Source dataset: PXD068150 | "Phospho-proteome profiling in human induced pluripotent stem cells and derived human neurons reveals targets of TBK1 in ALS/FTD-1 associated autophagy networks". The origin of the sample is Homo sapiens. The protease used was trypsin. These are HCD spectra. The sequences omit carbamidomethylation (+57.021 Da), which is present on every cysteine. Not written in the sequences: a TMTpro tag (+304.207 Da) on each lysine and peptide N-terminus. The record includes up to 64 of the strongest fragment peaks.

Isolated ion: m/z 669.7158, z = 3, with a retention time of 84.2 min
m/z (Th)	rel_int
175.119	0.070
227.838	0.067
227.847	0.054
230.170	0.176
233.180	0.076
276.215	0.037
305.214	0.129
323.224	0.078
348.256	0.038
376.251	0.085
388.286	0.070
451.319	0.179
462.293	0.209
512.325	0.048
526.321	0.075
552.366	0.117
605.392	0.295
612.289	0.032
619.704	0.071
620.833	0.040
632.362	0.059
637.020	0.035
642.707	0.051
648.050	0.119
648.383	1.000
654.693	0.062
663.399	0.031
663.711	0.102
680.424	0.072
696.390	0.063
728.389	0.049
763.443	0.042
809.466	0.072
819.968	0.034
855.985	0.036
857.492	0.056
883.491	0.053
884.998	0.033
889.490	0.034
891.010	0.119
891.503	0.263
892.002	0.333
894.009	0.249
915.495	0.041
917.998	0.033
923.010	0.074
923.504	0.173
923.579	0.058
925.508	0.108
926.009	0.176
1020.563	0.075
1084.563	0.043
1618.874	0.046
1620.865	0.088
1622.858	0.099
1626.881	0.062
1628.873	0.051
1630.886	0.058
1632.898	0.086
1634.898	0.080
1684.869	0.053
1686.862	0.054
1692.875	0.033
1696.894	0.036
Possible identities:
- AKDQM[Oxidation]EQTK (prob. 99%)
Modifications: oxidation on M5
Calculated monoisotopic mass: 2006.1288 Da
Explained intensity: 36%
Bonds covered: 7 of 8
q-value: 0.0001
Protein: Disks large-associated protein 5 (DLGAP5, Q15398)
Position in protein: 157-165
Fragment assignments: 451.319 [y1], 552.366 [y2], 680.424 [y3], 809.466 [y4], 1084.563 [y6], 376.251 [b1], 923.579 [b3], 462.293 [b3²⁺], 526.321 [b4²⁺], 728.389 [b7²⁺], 663.399 [y3-NH3], 1020.563 [y6-CH4SO], 348.256 [a1], 648.383 [parent-CH4SO³⁺], 663.711 [parent-H2O³⁺], 305.214 [tag ion]